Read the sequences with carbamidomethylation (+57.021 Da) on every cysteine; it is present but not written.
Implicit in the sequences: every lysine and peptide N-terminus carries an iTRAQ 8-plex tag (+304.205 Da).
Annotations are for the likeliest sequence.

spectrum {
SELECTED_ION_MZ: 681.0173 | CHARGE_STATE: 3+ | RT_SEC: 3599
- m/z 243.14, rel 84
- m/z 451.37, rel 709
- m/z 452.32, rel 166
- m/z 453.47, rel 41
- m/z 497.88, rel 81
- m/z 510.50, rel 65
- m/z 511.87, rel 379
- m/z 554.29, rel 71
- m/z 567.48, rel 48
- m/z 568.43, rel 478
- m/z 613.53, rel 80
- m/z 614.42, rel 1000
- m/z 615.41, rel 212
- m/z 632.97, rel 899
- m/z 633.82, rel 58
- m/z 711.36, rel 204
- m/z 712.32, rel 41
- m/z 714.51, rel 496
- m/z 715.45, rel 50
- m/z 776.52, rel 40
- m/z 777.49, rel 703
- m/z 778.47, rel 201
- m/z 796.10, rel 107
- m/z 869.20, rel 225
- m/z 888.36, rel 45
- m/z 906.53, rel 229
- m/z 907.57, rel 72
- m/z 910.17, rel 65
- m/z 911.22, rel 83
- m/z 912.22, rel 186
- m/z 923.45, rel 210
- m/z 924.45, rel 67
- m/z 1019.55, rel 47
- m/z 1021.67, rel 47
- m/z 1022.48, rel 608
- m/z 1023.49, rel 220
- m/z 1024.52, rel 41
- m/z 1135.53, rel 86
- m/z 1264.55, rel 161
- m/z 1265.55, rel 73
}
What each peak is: 451.37 y1 +K, 614.42 y2 +Y, 777.49 y3 +Y, 906.53 y4 +E, 1019.55 y5 +L, 510.50 y5^2, 711.36 b4, 923.45 b6 +PD, 1022.48 b7 +V, 511.87 b7^2, 1135.53 b8 +L, 1264.55 b9 +E, 632.97 b9^2, 714.51 b10^2 +Y, 796.10 b11^2 +Y, 568.43 b8^2 or a3, 615.41 y2 isotope, 712.32 b4 isotope, 778.47 y3 isotope, 907.57 y4 isotope, 924.45 b6 isotope, 1023.49 b7 isotope, 1265.55 b9 isotope
Peptide candidates: {"M[+15.9949]SGDPDVLEYYK": 0.99}
Chemical formula: C77[13C]14H141N19[15N]2O29S; Share of listed intensity explained: 84%; Backbone bonds with an ion: 7 of 11; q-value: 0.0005; Protein match: GRB2-associated-binding protein 2 (Gab2, Q9EQH1); Residues the ladder does not order: M1-D4, P5-D6

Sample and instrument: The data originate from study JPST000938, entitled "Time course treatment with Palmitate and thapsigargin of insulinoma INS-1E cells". The sample was sourced from Rattus rattus. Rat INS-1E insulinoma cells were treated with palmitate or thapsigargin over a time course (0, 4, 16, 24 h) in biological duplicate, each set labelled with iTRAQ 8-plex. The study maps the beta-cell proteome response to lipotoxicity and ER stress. Conditions of this sample: material: INS-1E insulinoma cells; strain: INS-1E. Proteins were proteolysed with trypsin. Note that the data were acquired on LTQ Orbitrap Velos with CID fragmentation. Fragment m/z values are accurate only to about 0.5.